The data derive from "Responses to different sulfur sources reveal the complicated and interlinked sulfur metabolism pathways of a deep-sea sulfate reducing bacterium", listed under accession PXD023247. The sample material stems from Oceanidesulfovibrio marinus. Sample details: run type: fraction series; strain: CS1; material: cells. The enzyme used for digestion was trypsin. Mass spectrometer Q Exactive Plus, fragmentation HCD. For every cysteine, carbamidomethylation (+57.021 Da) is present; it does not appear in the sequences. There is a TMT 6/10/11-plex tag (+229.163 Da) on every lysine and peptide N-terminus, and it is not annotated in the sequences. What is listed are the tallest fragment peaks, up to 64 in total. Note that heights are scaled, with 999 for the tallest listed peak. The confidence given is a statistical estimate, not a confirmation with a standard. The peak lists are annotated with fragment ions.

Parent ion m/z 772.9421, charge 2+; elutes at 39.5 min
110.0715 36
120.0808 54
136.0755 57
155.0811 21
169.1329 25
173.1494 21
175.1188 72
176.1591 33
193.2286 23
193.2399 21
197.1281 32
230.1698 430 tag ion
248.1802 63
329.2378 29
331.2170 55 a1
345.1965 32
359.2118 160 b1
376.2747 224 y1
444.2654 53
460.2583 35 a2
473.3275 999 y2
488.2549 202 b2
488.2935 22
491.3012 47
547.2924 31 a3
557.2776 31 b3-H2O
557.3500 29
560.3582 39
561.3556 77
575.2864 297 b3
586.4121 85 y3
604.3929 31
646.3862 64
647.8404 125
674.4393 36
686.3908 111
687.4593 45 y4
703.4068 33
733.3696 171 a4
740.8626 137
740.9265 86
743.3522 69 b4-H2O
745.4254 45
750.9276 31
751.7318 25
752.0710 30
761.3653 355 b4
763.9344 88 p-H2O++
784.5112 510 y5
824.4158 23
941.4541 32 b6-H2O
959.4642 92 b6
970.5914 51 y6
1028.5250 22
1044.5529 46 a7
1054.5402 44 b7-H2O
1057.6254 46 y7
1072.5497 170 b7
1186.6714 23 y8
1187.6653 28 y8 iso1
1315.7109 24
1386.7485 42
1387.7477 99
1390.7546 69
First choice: EESWPTLPK, 0.99
PTMs: only the fixed ones
Chemical formula: C66[13C]8H115N13[15N]2O20
Error: +2.9 ppm
Intensity explained: 70%
Bonds covered: 8 of 8
Precursor neutral mass: 1543.870 Da